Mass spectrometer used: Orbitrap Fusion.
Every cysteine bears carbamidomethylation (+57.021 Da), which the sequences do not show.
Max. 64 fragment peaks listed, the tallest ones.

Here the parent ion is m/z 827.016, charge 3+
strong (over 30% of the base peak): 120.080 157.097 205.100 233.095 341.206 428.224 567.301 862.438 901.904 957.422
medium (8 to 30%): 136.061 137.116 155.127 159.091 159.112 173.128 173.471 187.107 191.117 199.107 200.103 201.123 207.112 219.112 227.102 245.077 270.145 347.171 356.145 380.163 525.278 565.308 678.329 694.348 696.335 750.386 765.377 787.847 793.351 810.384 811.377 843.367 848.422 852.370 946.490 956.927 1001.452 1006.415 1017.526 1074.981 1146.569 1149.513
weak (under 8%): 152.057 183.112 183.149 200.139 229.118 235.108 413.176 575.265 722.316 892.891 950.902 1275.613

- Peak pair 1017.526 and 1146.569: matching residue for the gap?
  The gap amounts to 129.043; the matching residue is glutamate (E) at residue mass 129.043.

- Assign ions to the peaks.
  155.13 = y1, 341.21 = y2, 567.30 = y4, 696.34 = y5, 810.38 = y6, 946.49 = y7, 1017.53 = y8, 1146.57 = y9, 1275.61 = y10, 950.90 = y15(2+), 233.10 = b2, 380.16 = b3, 678.33 = b6, 137.12 = y1-H2O, 793.35 = y6-NH3, 787.85 = y13-H3PO4(2+), 852.37 = y14-H3PO4(2+), 901.90 = y15-H3PO4(2+), 1006.42 = y16-NH3(2+), 1001.45 = y17-H3PO4(2+), 1074.98 = y18-H3PO4(2+), 843.37 = b15-H3PO4(2+), 205.10 = a2, 191.12 = internal-FA-CO, 199.11 = internal-EP-CO, 200.10 = internal-AQ, 201.12 = internal-VE-CO, 219.11 = internal-FA, 227.10 = internal-EP, 229.12 = internal-VE, 245.08 = internal-DE, 347.17 = internal-FAQ, 356.15 = internal-EPE, 413.18 = internal-PEW, 120.08 = imm. F, 159.09 = imm. W, 811.38 = y6 isotope

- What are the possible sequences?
  * TMFAQVES[Phospho]DDEEAK[Label:13C(6)15N(2)]NEPEWK[Label:13C(6)15N(2)] - very strong, 99%

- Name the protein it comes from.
  WD repeat-containing protein 70 (WDR70, Q9NW82), residues 631 to 650.

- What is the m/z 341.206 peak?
  Assignment for m/z 341.206: y2, i.e. the last 2 residues (WK), charge 1+.

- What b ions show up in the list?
  b2, b3 and b6.